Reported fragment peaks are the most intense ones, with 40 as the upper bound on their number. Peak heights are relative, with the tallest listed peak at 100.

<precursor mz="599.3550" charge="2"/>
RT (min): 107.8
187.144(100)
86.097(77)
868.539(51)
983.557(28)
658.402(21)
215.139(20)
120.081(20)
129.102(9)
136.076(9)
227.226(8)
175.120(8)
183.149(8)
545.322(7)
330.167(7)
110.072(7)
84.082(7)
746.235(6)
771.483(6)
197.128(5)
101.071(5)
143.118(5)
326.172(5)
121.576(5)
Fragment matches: 175.120 (y1 +R) | 545.322 (y4 +AWL) | 658.402 (y5 +L) | 771.483 (y6 +L) | 868.539 (y7 +P) | 983.557 (y8 +D) | 215.139 (b2 +TI) | 330.167 (b3 +D) | 197.128 (b2-H2O) | 187.144 (a2) | 326.172 (internal IDP) | 86.097 (imm(L/I))
Peptide call: TIDPLLAWLR
Confidence: very strong, 99%
Modifications: none; Formula: C57H92N14O14; Precursor mass error: +3.1 ppm; Backbone bonds with an ion: 6 of 9; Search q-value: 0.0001; Measured neutral mass: 1196.695 Da

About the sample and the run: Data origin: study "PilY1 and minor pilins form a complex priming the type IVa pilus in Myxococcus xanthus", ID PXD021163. The sample was prepared from Myxococcus xanthus DK 1622. Experimental condition: strain: DK1622 derivative. The proteins had been digested by trypsin. Instrument of acquisition: Q Exactive.